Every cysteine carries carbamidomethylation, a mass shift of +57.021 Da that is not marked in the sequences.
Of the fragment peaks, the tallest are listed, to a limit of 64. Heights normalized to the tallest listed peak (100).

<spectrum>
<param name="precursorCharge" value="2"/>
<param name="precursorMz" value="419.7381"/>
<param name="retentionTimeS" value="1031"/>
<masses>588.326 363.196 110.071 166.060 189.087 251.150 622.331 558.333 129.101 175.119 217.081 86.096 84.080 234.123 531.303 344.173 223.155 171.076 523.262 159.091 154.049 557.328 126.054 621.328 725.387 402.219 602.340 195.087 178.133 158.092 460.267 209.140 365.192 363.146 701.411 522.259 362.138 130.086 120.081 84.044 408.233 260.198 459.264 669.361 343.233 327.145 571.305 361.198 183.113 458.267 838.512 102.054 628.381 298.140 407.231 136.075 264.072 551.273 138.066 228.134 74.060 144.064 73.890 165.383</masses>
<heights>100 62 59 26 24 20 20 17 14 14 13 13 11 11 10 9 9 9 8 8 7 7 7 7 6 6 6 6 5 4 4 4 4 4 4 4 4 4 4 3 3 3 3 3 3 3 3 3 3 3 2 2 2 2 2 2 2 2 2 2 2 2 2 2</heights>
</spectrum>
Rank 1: IHGAVWR
Reliability: near certain
PTMs: none
Precursor mass error: +0.8 ppm
Backbone bonds with an ion: 6 of 6
From protein: Microprotein domain-containing protein (TGME49_208440, A0A125YPQ5)
Location: 157-163
Organism: Toxoplasma gondii
Matched peaks: 588.326 -> y5, 363.196 -> y6(2+), 110.071 -> imm H, 251.150 -> b2, 175.119 -> y1, 86.096 -> imm L/I, 531.303 -> y4, 344.173 -> y2-17, 223.155 -> a2, 159.091 -> imm W, 725.387 -> y6, 195.087 -> int HG, 158.092 -> y1-17, 460.267 -> y3, 365.192 -> int HGAV, 571.305 -> y5-17, 361.198 -> y2, 228.134 -> int GAV

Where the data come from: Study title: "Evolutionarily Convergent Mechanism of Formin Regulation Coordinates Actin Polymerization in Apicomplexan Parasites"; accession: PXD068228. In terms of species, the sample is from Toxoplasma gondii ME49. Sample details: strain: ME49; extract: in-gel tryptic digest. The proteins underwent trypsin digestion. Measured on Orbitrap Eclipse.